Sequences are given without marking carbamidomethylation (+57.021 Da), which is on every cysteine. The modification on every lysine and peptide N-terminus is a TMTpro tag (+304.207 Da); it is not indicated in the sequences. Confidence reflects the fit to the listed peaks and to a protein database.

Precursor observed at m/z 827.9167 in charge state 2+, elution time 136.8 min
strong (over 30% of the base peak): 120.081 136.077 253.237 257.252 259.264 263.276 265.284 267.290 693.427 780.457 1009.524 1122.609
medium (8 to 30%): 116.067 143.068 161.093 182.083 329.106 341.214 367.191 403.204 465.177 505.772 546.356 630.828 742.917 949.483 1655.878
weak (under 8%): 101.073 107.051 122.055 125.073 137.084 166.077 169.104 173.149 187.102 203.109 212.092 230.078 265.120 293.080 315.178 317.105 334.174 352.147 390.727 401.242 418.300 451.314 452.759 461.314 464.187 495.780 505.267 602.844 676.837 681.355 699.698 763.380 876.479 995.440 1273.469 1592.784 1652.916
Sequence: LQFSNDIYSTY (prob. 99%)
Precursor mass error: -1.4 ppm
Cleavages seen: 7 of 10
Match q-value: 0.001
Precursor neutral mass: 1653.819 Da
Cleavage: one end was not made by the enzyme
Residues whose order the peaks leave open: N5-D6, Y8-T10
Ions assigned: 182.083 y1 | 418.300 b1 | 546.356 b2 | 693.427 b3 | 780.457 b4 | 1009.524 b6 | 1122.609 b7 | 265.120 y2-H2O | 352.147 y3-H2O | 876.479 b5-H2O | 120.081 imm F | 136.077 imm Y

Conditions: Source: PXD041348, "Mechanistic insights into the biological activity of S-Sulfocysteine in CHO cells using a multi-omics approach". Material from Cricetulus griseus was analysed. Sample conditions: run type: fraction series; strain: CHO-K1 GS; material: cells; extract: tryptic peptides, high pH reversed-phase fraction; fraction: fraction 2. The enzyme used for digestion was trypsin. Measured on timsTOF Pro.